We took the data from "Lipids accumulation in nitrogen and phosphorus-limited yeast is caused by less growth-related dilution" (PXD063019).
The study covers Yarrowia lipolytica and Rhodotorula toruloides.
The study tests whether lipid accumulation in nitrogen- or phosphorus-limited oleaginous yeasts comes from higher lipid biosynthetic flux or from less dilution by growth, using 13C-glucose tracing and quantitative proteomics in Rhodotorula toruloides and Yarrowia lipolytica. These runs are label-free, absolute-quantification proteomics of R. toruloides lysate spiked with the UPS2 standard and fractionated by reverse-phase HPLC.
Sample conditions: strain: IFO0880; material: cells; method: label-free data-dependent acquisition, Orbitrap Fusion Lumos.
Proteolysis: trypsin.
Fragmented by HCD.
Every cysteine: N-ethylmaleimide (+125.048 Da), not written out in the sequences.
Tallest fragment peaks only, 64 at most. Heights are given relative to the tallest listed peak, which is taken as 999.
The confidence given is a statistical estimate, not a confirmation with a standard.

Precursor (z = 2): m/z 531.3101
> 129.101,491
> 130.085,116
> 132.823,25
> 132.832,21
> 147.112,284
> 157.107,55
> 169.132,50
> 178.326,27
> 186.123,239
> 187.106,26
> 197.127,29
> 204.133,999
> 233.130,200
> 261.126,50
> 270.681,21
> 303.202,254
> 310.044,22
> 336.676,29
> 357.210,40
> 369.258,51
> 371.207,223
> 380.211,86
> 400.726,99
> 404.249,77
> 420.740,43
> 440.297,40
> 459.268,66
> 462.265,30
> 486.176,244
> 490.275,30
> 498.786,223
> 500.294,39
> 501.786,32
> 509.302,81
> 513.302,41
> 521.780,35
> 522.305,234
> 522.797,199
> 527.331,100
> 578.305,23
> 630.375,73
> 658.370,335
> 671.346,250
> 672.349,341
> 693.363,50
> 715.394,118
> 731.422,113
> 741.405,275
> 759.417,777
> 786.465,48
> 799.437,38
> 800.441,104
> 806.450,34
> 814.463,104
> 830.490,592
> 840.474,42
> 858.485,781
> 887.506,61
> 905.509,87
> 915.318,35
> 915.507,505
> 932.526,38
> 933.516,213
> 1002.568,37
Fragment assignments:
147.112  y1 +K
204.133  y2 +G
303.202  y3 +V
404.249  y4 +T
693.363  y7 +ASM
806.450  y8 +I
905.509  y9 +V
369.258  b3 +RVI
440.297  b4 +A
527.331  b5 +S
658.370  b6 +M
759.417  b7 +T
380.211  b7^2
858.485  b8 +V
915.507  b9 +G
129.101  y1-H2O
130.085  y1-NH3
186.123  y2-H2O
187.106  y2-NH3
887.506  y9-H2O
741.405  b7-H2O
371.207  b7-H2O^2
840.474  b8-H2O
420.740  b8-H2O^2
630.375  a6
731.422  a7
830.490  a8
522.305  p-H2O^2
522.797  p-NH3^2
Suggested sequence: RVIASMTVGK - very strong
Formula: C45H84N14O13S | Precursor mass error: -0.6 ppm | Share of listed intensity explained: 72% | Bonds covered: 9 of 9 | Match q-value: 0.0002 | Neutral mass: 1060.606 Da | Residues whose order the peaks leave open: none